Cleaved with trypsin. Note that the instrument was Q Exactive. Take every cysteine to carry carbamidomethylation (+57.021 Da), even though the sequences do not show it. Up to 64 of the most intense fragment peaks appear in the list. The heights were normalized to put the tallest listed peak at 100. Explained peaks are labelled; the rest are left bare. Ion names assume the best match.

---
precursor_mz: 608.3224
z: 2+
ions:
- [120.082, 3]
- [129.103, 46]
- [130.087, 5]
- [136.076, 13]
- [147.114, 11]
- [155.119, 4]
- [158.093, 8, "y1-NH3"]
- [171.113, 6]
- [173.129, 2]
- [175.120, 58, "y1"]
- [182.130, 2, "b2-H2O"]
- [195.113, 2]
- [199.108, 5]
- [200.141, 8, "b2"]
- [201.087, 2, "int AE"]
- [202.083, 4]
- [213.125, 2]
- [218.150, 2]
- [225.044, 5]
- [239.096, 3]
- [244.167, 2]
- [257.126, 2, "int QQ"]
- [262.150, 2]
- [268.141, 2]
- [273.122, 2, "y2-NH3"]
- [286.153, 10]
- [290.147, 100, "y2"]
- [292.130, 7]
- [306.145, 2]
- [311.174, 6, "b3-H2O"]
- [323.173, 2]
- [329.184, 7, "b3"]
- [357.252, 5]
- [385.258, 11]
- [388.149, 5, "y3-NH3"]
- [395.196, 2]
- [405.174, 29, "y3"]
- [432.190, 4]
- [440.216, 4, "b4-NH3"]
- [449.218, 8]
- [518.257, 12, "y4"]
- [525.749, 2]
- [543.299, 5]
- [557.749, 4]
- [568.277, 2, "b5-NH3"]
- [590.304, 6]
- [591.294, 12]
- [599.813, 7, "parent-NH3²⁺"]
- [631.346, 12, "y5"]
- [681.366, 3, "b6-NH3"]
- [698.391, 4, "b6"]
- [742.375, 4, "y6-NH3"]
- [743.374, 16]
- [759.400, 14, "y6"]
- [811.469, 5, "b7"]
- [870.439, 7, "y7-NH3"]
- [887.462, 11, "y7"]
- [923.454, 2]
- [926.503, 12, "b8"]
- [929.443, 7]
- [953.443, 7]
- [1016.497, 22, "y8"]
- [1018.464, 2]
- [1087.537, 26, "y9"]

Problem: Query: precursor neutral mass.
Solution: That works out to 1214.630 Da: (m/z − 1.00728) × 2.

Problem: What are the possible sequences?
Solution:
- KAEQQLIN[+0.9840]DR (secure, 99%)

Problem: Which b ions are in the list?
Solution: b2, b3, b6, b7 and b8.

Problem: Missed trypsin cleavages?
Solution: n = 1; after K1.

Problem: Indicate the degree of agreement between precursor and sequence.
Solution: Expected m/z 608.3200; deviation +3.9 ppm.